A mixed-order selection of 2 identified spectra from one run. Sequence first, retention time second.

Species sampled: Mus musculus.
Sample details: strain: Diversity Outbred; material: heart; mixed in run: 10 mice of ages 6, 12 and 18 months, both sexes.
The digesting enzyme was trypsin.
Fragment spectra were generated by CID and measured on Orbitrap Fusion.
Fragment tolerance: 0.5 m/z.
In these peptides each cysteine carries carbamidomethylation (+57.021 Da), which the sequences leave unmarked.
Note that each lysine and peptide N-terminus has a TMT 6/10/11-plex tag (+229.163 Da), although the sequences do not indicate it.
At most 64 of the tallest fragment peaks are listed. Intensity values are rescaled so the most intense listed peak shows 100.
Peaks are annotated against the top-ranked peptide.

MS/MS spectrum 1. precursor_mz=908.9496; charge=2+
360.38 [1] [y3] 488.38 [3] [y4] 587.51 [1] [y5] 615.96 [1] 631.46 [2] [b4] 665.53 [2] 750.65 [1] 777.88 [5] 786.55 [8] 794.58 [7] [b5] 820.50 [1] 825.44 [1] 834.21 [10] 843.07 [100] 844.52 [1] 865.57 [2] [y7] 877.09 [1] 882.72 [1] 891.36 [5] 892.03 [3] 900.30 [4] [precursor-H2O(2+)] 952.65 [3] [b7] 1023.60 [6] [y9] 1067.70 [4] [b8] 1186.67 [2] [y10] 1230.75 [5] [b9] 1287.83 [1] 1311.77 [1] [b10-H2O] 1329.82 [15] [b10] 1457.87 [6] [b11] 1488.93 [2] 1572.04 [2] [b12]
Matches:
#1 VSNTYGTDYVQNLN (prob. 99%)
RT (min): 69.0

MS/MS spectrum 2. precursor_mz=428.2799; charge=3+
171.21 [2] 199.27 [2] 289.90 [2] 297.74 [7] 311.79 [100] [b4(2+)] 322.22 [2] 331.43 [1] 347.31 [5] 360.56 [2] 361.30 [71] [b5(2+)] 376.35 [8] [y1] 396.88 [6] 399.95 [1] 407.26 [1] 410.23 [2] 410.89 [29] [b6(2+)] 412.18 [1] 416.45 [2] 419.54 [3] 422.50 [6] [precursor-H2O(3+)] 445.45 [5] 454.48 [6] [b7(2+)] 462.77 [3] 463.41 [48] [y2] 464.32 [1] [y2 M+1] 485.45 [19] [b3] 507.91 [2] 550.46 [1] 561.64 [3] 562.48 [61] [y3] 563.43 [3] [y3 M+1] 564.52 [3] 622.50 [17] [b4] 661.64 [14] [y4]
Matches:
#1 AALHVVSK (prob. 99%)
RT (min): 38.8